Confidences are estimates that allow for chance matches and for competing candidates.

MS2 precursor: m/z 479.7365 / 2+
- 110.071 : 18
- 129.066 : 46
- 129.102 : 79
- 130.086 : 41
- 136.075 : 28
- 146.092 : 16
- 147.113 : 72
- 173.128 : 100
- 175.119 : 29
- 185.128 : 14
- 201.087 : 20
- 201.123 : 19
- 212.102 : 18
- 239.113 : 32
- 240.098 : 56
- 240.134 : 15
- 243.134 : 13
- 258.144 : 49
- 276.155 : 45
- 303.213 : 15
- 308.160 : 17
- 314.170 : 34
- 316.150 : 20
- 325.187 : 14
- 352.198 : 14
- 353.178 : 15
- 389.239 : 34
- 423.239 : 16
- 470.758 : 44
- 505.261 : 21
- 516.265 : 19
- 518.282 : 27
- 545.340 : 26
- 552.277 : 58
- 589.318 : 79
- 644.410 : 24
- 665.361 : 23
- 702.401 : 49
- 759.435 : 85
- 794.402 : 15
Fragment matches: [(147.113, "y1 +K"), (276.155, "y2 +E"), (352.198, "b3 +HIT"), (423.239, "b4 +A"), (552.277, "b5 +E"), (129.102, "y1-H2O"), (130.086, "y1-NH3"), (258.144, "y2-H2O"), (110.071, "immonium H")]
Possible identities:
* HITAEMEK: 98%
Molecular formula: C40H67N11O14S
Monoisotopic mass: 957.4590 Da
Intensity explained: 29%
Bonds covered: 5 of 7
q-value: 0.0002
Source protein: Protein sidekick-2 (Sdk2, Q6V4S5)
Protein positions: 321-328
Taxon: Mus musculus
Precursor neutral mass: 957.458 Da
Residues whose order the peaks leave open: H1-T3
Probable co-eluting peptide: SIDVIEKR [z=2] - y1 175.119, b2 201.123, y2 303.213, b3 316.150, y4 545.340, y5 644.410, y6 759.435

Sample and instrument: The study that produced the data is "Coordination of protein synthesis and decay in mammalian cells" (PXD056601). Material from Mus musculus was analysed. Protein cleavage by trypsin. Precursors were fragmented using HCD; instrument: Orbitrap Exploris 480.